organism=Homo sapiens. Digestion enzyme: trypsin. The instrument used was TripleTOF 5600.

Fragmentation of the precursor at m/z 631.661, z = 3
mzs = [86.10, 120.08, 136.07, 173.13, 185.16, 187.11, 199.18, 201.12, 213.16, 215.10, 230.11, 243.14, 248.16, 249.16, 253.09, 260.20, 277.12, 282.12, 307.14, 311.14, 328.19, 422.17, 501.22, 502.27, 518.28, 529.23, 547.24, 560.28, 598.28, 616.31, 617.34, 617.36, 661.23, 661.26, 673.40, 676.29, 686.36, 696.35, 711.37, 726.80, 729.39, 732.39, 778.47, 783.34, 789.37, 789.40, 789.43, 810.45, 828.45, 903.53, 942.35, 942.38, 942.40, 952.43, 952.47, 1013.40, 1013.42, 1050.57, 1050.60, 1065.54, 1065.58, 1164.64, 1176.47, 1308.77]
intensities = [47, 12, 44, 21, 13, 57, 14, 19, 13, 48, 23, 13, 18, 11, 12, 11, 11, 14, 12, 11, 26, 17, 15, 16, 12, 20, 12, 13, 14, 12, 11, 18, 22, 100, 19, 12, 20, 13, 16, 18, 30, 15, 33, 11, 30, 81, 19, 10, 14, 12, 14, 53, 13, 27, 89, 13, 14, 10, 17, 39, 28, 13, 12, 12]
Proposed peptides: {"SLGETQLVLYGDVEELK": "90%"}
PTMs: none | Molecular formula: C84H137N19O30 | Share of listed intensity explained: 34% | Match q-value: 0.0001 | Protein: Cytoskeleton-associated protein 4 (CKAP4, Q07065) | Protein's organism: Homo sapiens
Assigned peaks:
86.10  imm(L/I)
136.07  imm(Y)
173.13  a2
201.12  b2
260.20  y2
518.28  y4
598.28  b6-18
617.34  y5
711.37  b7-18
729.39  b7
732.39  y6
789.40  y7
810.45  b8-18
828.45  b8
952.47  y8
1065.54  y9
1164.64  y10